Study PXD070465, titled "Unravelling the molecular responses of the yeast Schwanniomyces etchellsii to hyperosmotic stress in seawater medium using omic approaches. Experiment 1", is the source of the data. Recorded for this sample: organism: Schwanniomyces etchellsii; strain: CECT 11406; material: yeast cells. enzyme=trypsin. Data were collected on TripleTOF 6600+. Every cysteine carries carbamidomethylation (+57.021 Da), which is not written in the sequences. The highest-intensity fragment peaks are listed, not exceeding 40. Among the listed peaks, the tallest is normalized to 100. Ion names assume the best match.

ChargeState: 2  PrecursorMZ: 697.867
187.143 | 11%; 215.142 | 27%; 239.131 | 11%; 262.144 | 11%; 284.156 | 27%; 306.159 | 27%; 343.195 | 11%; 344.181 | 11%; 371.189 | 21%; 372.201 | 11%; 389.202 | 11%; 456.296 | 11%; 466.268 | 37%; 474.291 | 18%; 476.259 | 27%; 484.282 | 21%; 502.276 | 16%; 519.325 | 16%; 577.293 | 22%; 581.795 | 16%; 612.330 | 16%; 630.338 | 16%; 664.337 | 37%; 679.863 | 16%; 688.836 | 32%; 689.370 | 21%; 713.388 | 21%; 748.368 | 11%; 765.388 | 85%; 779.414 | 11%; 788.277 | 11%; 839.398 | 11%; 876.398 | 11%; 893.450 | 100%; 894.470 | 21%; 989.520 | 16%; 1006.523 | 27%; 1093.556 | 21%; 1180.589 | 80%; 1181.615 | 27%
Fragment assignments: {"306.159": "y2", "476.259": "y4", "664.337": "y6", "765.388": "y7", "893.450": "y8", "1006.523": "y9", "1093.556": "y10", "1180.589": "y11", "215.142": "b2", "389.202": "b4", "502.276": "b5", "630.338": "b6", "748.368": "y7-NH3", "989.520": "y9-NH3", "581.795": "y11-H2O 2+", "284.156": "b3-H2O", "371.189": "b4-H2O", "484.282": "b5-H2O", "612.330": "b6-H2O", "713.388": "b7-H2O", "187.143": "a2", "474.291": "a5", "343.195": "internal-LQT"}
Best hit: LTSSLQTSTGIMR (confident, 99%)
Molecular formula: C57H103N17O21S
Monoisotopic mass: 1393.7235 Da
Matched intensity: 70%
Bond coverage: 8 of 12
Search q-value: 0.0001
Observed mass: 1393.719 Da
Residues whose order the peaks leave open: L1-T2, S8-T9, G10-I11, M12-R13